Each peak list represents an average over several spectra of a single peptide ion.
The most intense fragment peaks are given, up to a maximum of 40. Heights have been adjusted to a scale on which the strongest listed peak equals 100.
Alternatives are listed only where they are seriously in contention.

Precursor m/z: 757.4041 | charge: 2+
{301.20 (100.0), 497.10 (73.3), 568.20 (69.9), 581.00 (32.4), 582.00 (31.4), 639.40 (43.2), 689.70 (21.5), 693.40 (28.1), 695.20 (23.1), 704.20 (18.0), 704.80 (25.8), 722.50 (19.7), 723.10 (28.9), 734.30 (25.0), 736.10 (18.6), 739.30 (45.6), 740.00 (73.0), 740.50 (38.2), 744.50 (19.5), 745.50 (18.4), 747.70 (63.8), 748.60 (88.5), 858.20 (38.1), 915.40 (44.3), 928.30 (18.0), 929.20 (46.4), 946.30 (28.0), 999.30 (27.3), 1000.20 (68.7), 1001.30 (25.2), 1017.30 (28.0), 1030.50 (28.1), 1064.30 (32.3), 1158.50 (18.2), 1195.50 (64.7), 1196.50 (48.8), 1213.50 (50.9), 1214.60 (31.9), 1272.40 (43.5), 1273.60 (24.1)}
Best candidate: QINGADYLAAPVPGK
Match confidence: very high
Explained intensity: 56%
Backbone bonds with an ion: 9 of 14
Marked peaks: {"y3": 301.20, "y5": 497.10, "y6": 568.20, "y7": 639.40, "y9": 915.40, "y10": 1030.50, "y12": 1158.50, "y13": 1272.40, "y14++": 693.40, "b9": 946.30, "b10": 1017.30, "b12": 1213.50, "b9-H2O": 928.30, "b10-H2O": 999.30, "b12-H2O": 1195.50, "a7 or y8-H2O": 734.30, "prec-H2O++": 748.60, "b12-H2O isotope": 1196.50, "b12 isotope": 1214.60, "y13 isotope": 1273.60}

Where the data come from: Sample organism: Escherichia coli. Fragmentation was done with CID. Expect fragment mass errors of up to 0.5 m/z.